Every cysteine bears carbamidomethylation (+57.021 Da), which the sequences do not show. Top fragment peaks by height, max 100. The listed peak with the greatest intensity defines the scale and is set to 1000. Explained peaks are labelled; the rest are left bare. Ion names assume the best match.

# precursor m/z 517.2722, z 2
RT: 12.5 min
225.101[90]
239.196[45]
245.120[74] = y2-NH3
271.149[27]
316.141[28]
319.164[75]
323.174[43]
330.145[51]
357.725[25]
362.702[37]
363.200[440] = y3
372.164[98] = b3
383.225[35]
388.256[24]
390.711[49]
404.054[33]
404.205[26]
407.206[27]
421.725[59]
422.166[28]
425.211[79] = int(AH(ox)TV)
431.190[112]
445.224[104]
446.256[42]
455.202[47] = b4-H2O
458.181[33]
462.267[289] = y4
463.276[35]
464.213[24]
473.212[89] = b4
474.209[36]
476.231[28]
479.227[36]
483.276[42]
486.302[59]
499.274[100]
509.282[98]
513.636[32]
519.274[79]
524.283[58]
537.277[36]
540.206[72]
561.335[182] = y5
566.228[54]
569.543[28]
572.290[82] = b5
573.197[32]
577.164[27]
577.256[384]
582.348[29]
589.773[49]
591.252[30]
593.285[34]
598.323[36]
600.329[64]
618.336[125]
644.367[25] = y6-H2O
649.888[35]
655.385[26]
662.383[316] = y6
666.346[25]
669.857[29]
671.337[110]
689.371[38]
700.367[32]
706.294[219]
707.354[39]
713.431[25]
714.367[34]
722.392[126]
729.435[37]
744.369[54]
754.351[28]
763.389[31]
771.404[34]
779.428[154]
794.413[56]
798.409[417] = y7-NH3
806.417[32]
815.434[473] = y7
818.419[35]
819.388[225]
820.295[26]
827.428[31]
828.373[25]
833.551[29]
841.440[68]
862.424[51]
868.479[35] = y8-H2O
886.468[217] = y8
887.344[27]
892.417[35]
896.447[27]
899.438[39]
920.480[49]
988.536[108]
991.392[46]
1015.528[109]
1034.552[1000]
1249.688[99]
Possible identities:
1. FAH(ox)TVVTSR: strong
PTMs: oxidation on H3 | Elemental formula: C45H72N14O14 | Theoretical neutral mass: 1032.5352 Da | Precursor mass error: -5.2 ppm | Protein: Inter-alpha-trypsin inhibitor heavy chain H4 (ITIH4, Q14624) | Observed mass: 1032.530 Da

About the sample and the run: Sample: Homo sapiens. Digest: trypsin. The instrument used was maXis.